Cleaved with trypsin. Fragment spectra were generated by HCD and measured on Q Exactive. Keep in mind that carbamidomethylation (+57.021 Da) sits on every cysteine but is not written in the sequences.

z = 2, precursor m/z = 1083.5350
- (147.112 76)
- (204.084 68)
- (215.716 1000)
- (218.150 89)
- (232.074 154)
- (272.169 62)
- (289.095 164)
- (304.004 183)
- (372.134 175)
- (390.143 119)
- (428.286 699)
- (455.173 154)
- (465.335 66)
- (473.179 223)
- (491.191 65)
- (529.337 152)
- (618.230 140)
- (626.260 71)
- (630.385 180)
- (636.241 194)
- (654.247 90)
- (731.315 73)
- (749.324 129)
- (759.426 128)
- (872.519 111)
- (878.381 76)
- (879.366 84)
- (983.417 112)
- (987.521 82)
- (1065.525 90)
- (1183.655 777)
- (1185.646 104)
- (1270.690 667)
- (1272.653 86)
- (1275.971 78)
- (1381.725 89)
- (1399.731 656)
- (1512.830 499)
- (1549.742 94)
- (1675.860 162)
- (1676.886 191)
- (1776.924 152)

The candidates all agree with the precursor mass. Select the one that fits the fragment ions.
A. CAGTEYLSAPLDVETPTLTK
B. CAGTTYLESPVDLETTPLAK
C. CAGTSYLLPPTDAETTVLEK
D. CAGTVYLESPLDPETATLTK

B fits best. How many b and y ions match? 5 for A, 20 for B, 5 for C and 7 for D.

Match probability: 0.99
Assigned peaks: 147.112 y1, 218.150 y2, 428.286 y4, 529.337 y5, 630.385 y6, 759.426 y7, 872.519 y8, 987.521 y9, 1183.655 y11, 1270.690 y12, 1399.731 y13, 1512.830 y14, 1675.860 y15, 1776.924 y16, 232.074 b2, 289.095 b3, 390.143 b4, 491.191 b5, 654.247 b6, 983.417 b9, 1381.725 y13-H2O, 372.134 b4-H2O, 473.179 b5-H2O, 636.241 b6-H2O, 749.324 b7-H2O, 878.381 b8-H2O, 204.084 a2, 626.260 a6